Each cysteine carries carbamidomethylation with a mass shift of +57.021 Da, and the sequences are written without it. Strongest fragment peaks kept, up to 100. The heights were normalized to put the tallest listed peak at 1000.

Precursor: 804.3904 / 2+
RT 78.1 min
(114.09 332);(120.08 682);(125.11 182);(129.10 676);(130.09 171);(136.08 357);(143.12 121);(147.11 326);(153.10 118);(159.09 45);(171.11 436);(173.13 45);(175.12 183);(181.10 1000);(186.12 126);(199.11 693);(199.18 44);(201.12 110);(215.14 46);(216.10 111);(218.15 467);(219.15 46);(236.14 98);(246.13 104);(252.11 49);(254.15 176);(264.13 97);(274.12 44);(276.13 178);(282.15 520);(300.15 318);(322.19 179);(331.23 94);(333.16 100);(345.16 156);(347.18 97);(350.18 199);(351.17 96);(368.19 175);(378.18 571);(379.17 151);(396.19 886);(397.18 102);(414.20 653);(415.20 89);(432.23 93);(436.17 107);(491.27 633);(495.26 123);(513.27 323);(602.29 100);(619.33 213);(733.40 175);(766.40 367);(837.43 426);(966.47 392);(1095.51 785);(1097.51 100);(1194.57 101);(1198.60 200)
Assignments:
a1+: 114.09
Imm-F: 120.08
y1-H2O+: 129.10
y1-NH3+: 130.09
y1+: 147.11
a2+: 171.11
b2-H2O+: 181.10
b2+: 199.11
y2-NH3+: 201.12
int. TN: 216.10
y2+: 218.15
int. CI-CO: 246.13
int. CI: 274.12
int. FQ: 276.13
b3-H2O+: 282.15
b3+: 300.15
y3+: 331.23
int. CIA: 345.16
b4-H2O+: 396.19
b4+: 414.20
int. FQC: 436.17
y4+: 491.27
b5-H2O+: 495.26
b5+: 513.27
y5-NH3+: 602.29
y5+: 619.33
y6+: 766.40
y7+: 837.43
y8+: 966.47
y9+: 1095.51
y10+: 1194.57
Possible sequences:
* [Acetyl]-VGTNVEEAFQCIAK [90%]
Chemical formula: C69H110N18O24S; Calculated mass: 1606.7661 Da; Mass error: +0.1 ppm; Explained intensity: 74%; Bond coverage: 12 of 13; Protein: Ras-related protein RABG3f (RABG3F, Q9LS94); Residues: 161-174; Protein's organism: Arabidopsis thaliana; Order not fixed by the main ion series: V1-G2

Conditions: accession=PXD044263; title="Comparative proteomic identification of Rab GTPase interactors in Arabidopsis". Sample: Arabidopsis thaliana. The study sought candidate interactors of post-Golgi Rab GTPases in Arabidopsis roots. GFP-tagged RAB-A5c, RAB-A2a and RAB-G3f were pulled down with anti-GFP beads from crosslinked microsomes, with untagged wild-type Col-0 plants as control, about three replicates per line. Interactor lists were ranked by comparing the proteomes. Sample details: strain: Col-0; material: roots; treatment: naphthyl acetic acid; dose: 5 µM; time: 3 days after treatment (17 days growth); medium: 0.3x Murashige and Skoog, 1% sucrose, liquid; extract: anti-GFP co-immunoprecipitation of crosslinked microsomes. Proteins were subjected to digestion with trypsin. Spectra were acquired on Q Exactive.